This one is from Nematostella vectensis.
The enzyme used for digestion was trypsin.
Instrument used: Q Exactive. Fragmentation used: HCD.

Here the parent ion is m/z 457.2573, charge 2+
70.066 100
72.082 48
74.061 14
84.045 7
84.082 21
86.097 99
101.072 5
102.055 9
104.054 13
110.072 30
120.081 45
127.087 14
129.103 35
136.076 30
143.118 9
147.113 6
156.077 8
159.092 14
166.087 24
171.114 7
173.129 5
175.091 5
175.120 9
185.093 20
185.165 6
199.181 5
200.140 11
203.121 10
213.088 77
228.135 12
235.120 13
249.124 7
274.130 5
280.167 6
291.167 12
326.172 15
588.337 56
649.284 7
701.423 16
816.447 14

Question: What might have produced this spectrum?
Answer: PDLPSLSGK (99%)

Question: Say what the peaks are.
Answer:
mz,ion
147.113,y1
291.167,y3
588.337,y6
701.423,y7
816.447,y8
213.088,b2
326.172,b3
129.103,y1-H2O
185.093,a2
70.066,P immonium
84.082,K-NH3 immonium
86.097,L/I immonium